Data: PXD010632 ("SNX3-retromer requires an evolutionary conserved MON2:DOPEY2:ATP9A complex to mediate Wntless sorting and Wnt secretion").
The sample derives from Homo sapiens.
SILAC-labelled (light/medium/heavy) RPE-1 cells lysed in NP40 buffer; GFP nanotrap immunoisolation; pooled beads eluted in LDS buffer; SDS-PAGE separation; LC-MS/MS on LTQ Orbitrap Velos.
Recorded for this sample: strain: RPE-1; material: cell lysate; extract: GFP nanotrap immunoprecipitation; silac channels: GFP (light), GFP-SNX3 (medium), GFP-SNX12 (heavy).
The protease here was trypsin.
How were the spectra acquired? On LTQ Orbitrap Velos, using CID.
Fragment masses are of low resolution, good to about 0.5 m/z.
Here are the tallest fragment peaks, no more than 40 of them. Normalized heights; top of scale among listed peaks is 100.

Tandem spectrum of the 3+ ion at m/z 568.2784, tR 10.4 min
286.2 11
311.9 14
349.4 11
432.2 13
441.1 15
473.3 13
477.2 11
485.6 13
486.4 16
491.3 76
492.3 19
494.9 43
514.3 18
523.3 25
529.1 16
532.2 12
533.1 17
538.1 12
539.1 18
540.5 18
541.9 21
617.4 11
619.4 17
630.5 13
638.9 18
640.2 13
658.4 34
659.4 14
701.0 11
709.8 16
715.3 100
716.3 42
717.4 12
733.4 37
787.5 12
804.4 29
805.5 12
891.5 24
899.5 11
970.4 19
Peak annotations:
b2	286.2
y14+++ or y4-H2O	473.3
y4	491.3
y4 isotope	492.3
y9++	494.9
y10++	523.3
y12++	617.4
y5	619.4
b6	658.4
b6 isotope	659.4
y14++	709.8
b7	715.3
b7 isotope	716.3
y6	733.4
y15++	787.5
y7	804.4
y7 isotope	805.5
y8	891.5
b9	899.5
b10	970.4
Best match: [Acetyl]-SRPSSTGPSANKPC[Carbamidomethyl]SK, 99%
Backbone bonds with an ion: 10 of 15
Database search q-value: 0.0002
Protein match: E3 ubiquitin-protein ligase SIAH2 (SIAH2, O43255)
Residues: 2-17
Organism: Homo sapiens
Neutral mass: 1701.813 Da
Order not fixed by the main ion series: P3-S4, S5-T6, P13-K16